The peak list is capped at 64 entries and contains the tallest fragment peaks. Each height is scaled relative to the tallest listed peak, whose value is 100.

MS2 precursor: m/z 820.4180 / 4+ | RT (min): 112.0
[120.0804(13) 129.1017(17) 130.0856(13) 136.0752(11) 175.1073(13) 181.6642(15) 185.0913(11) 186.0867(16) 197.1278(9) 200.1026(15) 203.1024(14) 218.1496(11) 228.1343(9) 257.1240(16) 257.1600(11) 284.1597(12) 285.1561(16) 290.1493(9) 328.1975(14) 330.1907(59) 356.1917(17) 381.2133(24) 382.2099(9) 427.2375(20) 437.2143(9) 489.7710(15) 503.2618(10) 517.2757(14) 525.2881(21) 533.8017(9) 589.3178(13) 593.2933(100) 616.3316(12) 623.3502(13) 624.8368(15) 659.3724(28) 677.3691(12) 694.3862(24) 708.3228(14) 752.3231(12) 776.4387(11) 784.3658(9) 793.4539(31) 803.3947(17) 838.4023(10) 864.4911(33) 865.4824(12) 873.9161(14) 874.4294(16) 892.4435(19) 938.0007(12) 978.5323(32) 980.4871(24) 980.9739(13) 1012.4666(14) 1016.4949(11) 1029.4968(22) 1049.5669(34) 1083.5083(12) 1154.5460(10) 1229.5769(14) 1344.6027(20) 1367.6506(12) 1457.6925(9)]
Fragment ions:
  218.15 y2 +AK
  381.21 y3 +Y
  593.29 y5 +PD
  708.32 y6 +D
  892.44 y8 +AL
  1029.50 y9 +H
  1229.58 y11 +AE
  1344.60 y12 +D
  1457.69 y13 +I
  838.40 y15^2 +AF
  873.92 y16^2 +A
  203.10 b2 +TT
  623.35 b6
  694.39 b7 +A
  793.45 b8 +V
  864.49 b9 +A
  978.53 b10 +N
  489.77 b10^2
  1049.57 b11 +A
  525.29 b11^2
  589.32 b12^2 +Q
  624.84 b13^2 +A
  129.10 y1-H2O
  130.09 y1-NH3
  803.39 y7-H2O
  874.43 y8-H2O
  1012.47 y9-NH3
  185.09 b2-H2O
  284.16 b3-H2O
  175.11 a2
  186.09 int. AN
  200.10 int. AQ
  228.13 int. GVA
  257.12 int. ANA
  285.16 int. VAN
  290.15 int. AAF
  356.19 int. AVAN
  437.21 int. HALD
  120.08 immonium F
  136.08 immonium Y
Match: TTVALHAVANAQAAGGVAAFIDAEHALDPDYAK (secure, 99%)
Modifications: none; Chemical formula: C145H224N40O47; Calculated monoisotopic mass: 3277.6368 Da; Matched intensity: 68%; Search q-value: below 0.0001; Source protein: Protein RecA (recA, P9WHJ3); Residues: 74-106

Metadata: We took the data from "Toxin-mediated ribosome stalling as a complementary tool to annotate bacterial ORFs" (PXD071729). The specimen is from Mycobacterium tuberculosis H37Rv. enzyme=trypsin. Instrument used: Orbitrap Eclipse.